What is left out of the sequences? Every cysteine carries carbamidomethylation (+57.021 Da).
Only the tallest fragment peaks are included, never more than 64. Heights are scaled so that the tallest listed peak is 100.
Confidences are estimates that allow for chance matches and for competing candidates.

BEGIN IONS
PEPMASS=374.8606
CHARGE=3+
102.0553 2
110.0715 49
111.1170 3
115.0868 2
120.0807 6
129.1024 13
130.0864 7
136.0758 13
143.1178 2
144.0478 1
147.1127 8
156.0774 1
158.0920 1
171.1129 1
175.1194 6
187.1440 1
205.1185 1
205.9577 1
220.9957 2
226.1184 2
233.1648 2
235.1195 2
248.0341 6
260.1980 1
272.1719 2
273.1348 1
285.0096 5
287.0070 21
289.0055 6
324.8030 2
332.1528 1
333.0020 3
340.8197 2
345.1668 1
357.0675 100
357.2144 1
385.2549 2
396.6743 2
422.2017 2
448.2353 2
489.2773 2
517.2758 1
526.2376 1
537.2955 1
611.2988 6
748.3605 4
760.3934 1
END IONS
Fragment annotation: [(147.1127, "y(1) +K"), (260.1980, "y(2) +L"), (760.3934, "y(6)"), (235.1195, "b(2) +HP"), (526.2376, "b(4) +QY"), (332.1528, "b(5)^2 +H"), (396.6743, "b(6)^2 +E"), (129.1024, "y(1)-18"), (130.0864, "y(1)-17"), (345.1668, "b(3)-18"), (102.0553, "imm. E"), (110.0715, "imm. H"), (136.0758, "imm. Y")]
Leading candidate: HPQYHEALK
Assignment confidence: very high, 99%
PTMs: none | Formula: C51H75N15O14 | Error: -1.6 ppm | Observed mass: 1121.560 Da | Order not fixed by the main ion series: H1-P2

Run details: The digestion used trypsin. For these measurements the instrument was Orbitrap Fusion. Note that fragments of known charge are reported as if singly charged.